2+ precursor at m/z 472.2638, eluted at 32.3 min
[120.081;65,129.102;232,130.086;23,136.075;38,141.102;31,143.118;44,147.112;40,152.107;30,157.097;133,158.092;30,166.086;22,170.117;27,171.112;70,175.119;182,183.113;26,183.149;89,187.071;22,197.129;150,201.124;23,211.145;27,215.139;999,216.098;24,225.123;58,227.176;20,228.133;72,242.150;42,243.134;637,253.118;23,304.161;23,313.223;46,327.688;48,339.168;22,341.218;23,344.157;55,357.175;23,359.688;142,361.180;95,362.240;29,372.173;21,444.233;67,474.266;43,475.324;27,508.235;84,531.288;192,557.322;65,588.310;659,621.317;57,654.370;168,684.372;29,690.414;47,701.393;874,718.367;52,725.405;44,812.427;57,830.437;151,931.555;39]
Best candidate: LELGGLGER - 0.50; or IELGGLGER - 0.50
The I/L forms fit the peaks equally well.
Observed mass: 942.513 Da
Ions assigned (top candidate):
143.12 → int(LG-CO)
158.09 → y1-NH3
171.11 → int(LG)
175.12 → y1
187.07 → int(GE)
215.14 → a2
225.12 → b2-H2O
228.13 → int(LGG)
243.13 → b2
304.16 → y2
341.22 → int(LGGL)
344.16 → y3-NH3
357.18 → int(ELGG)
361.18 → y3
474.27 → y4
531.29 → y5
588.31 → y6
684.37 → y7-NH3
701.39 → y7
812.43 → y8-H2O
830.44 → y8

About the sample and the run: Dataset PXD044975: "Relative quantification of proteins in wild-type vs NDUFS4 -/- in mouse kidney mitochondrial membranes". Source species: Mus musculus. The proteins had been digested by trypsin. The peptide ions were fragmented by HCD; the mass spectrometer was Q Exactive HF.